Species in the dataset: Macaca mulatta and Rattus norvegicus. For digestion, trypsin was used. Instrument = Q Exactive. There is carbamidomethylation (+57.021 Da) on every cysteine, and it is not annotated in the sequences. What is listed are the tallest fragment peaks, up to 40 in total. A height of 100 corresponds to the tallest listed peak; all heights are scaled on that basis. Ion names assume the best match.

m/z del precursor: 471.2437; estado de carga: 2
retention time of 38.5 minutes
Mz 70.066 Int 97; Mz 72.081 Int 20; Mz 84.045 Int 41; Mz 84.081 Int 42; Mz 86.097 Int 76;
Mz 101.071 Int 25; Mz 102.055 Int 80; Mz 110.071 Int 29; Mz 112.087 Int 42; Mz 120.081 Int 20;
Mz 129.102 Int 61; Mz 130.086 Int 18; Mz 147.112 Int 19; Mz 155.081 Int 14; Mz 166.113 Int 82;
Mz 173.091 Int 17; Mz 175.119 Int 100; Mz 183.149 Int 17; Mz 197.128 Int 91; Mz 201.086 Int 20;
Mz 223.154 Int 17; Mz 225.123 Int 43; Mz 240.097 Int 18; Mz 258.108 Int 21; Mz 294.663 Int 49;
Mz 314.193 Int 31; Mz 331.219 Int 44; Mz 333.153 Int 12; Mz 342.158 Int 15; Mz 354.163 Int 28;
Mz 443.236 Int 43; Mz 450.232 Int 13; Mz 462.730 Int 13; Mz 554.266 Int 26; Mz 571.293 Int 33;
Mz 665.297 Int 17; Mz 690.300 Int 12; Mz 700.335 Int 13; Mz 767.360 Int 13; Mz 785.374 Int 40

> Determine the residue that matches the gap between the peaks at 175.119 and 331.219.
Peak-to-peak difference 156.100; matches arginine (R), residue mass 156.101.

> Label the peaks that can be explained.
y1 (175.119), y2 (331.219), y4 2+ (294.663), b2 (225.123), b3 (354.163), b6 (767.360), y2-NH3 (314.193), y3-NH3 (443.236), y4-NH3 (571.293), y5-NH3 (700.335), a1 (84.045), a2 (197.128), p-NH3 2+ (462.730), int EQ-H2O (240.097), int EQ (258.108), immonium L/I (86.097), immonium Q (101.071), immonium E (102.055), immonium R-NH3 (112.087)

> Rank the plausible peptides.
(pyro)-QLEQERR
Confidence: 95%
Other possibilities: none in contention